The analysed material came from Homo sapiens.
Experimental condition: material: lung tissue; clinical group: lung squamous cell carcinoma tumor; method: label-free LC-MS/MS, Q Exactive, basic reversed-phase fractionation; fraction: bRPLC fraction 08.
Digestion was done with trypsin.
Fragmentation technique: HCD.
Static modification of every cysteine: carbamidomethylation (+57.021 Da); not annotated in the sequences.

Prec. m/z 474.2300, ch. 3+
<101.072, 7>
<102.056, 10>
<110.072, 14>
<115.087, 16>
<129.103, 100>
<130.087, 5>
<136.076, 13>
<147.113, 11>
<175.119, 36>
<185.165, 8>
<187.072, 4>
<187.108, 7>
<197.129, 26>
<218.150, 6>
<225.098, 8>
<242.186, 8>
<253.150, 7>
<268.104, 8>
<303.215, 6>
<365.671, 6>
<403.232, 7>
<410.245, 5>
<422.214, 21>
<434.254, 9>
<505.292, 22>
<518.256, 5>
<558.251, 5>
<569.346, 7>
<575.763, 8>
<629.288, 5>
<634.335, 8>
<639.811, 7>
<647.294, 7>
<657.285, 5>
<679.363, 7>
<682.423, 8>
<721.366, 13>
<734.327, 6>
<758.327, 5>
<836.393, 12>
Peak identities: {"y(1)": 175.119, "y(2)": 303.215, "y(3)": 434.254, "y(4)": 505.292, "y(4)++": 253.150, "y(5)": 634.335, "y(6)": 721.366, "y(7)": 836.393, "y(10)++": 575.763, "y(11)++": 639.811, "a(1)": 115.087, "Imm-Q": 101.072, "Imm-E": 102.056}
Sequence: (+43.01)-VKADQDSEAMKR (90%)
Mods: carbamylation on the N-terminus; Chemical formula: C56H97N19O22S; Error: -6.6 ppm; Share of listed intensity explained: 34%; Protein match: Talin-1 (TLN1, Q9Y490); Location: 2444-2455; Protein's organism: Homo sapiens; Precursor neutral mass: 1419.668 Da; Stretches of unproven order: A3-Q5